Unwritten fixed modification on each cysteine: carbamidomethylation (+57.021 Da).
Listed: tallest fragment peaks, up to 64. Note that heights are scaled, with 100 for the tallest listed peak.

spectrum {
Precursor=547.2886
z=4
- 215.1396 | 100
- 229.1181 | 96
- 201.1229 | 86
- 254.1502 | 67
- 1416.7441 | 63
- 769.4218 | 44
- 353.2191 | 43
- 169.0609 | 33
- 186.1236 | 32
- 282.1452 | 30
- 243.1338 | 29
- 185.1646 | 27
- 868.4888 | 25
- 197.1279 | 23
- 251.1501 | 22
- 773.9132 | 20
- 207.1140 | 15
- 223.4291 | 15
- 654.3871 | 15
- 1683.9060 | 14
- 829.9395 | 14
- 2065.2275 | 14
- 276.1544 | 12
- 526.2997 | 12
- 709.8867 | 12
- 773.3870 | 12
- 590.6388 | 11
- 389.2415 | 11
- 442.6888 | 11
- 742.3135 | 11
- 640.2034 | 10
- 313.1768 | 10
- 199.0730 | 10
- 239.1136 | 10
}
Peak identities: {"169.0609": "b2-H2O", "276.1544": "y2", "282.1452": "b3-H2O", "389.2415": "y3", "526.2997": "y4", "654.3871": "y5", "769.4218": "y6", "773.3870": "y13^2", "829.9395": "y14^2", "868.4888": "y7", "1416.7441": "y12"}
Peptide call: EGIVELEGKESFVDKHLEK
Posterior probability: 99%
Runners-up: none in contention
PTMs: none
Chemical formula: C97H156N24O33
Calculated monoisotopic mass: 2185.1267 Da
Mass error: -0.6 ppm
Share of listed intensity explained: 28%
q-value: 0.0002
Protein's organism: Nitrososphaera viennensis
Neutral mass: 2185.125 Da

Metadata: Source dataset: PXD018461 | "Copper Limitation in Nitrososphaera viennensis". Organism(s): Nitrososphaera viennensis EN76. Sample details: strain: EN76; material: cells; treatment: copper limitation (TETA chelator); time: 13 days; extract: TRIzol protein extract. Protease for the digest: trypsin. Source instrument: Q Exactive Plus. The software merged each recognised isotope cluster into one peak at charge 1.